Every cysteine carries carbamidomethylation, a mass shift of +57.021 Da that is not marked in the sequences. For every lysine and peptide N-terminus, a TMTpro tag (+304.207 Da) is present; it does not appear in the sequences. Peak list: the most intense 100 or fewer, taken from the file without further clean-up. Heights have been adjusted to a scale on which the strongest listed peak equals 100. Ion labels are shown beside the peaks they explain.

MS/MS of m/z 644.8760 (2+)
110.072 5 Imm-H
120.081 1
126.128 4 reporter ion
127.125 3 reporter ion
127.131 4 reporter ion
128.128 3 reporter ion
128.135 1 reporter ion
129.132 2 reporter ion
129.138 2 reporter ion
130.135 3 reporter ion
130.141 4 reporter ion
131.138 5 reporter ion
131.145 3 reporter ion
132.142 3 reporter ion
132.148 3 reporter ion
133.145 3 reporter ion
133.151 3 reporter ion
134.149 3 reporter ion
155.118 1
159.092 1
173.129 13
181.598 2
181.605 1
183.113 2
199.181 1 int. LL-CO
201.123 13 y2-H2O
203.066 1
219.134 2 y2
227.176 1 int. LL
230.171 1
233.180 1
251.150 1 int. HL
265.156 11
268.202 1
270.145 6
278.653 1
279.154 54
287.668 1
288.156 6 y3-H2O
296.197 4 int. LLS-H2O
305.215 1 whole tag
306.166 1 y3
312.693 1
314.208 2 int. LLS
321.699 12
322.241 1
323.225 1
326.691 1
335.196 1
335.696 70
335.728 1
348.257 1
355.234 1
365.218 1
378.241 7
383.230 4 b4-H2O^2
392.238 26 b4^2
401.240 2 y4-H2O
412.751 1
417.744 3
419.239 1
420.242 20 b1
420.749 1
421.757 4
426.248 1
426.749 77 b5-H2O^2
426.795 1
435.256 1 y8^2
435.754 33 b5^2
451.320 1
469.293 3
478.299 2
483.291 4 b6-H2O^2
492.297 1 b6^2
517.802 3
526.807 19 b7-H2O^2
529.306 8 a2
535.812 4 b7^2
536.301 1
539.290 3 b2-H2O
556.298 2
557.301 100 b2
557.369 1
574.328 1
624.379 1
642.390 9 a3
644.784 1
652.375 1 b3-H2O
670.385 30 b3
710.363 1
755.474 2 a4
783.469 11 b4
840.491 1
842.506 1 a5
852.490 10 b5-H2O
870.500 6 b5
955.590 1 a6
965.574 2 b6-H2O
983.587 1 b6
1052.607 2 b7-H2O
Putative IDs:
  DHLLSISLS, probability 0.99
Mods: only the fixed ones | Theoretical neutral mass: 1287.7359 Da | Share of listed intensity explained: 68% | Bonds covered: 7 of 8 | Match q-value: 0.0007 | Protein's organism: Mus musculus | Observed mass: 1287.737 Da | Specificity: one end was not made by the enzyme | Residues whose order the peaks leave open: L8-S9

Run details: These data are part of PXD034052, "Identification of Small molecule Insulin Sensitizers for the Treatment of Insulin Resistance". The specimen is from Mus musculus. Sample details: multiplex: pooled TMTpro-16plex channels of mixed experimental conditions. The protein sample was treated with trypsin for digestion. The instrument in this experiment was Orbitrap Eclipse; ions were fragmented by HCD.